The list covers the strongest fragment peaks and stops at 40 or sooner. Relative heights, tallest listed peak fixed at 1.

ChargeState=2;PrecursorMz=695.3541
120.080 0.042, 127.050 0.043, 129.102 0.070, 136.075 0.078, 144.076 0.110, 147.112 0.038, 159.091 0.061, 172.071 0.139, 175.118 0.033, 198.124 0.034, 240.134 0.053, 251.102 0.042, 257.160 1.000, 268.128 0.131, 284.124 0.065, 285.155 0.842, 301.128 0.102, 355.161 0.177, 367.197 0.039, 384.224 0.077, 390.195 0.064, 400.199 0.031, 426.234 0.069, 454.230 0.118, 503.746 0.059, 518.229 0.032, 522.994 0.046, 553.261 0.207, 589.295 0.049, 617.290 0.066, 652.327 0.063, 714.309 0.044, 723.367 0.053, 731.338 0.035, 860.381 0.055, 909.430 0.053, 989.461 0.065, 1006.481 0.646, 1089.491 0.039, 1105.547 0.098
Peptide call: (+57.02)-NLVPGEAVYNEK (likely)
Measured neutral mass: 1388.694 Da
Explained peaks: 257.160 (a2) | 285.155 (b2) | 1006.481 (y9) | 553.261 (y4) | 355.161 (PGEA internal) | 172.071 (b1) | 268.128 (b2-17) | 454.230 (PGEAV internal) | 144.076 (a1) | 1105.547 (y10) | 136.075 (Y immonium) | 384.224 (b3) | 129.102 (y1-18) | 617.290 (PGEAVY internal) | 284.124 (PGE internal) | 989.461 (y9-17) | 390.195 (y3) | 652.327 (y5) | 503.746 (y9^2) | 909.430 (y8) | 723.367 (y6) | 367.197 (b3-17) | 147.112 (y1)

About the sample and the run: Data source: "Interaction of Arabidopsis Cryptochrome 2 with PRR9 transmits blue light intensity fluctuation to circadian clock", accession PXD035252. The sample analysed here came from Arabidopsis thaliana. Sample conditions: genotype: PRR9:PRR9-GFP transgenic; material: seedlings; treatment: blue light 40 µmol m-2 s-1; time: 5 h blue light from ZT0 (ZT5); medium: MS medium with 3% sucrose; extract: GFP-Trap immunoprecipitation of PRR9-GFP, on-bead trypsin digest. Proteins were subjected to digestion with trypsin. The fragmentation method was HCD, and the measurements were made on Orbitrap Fusion Lumos.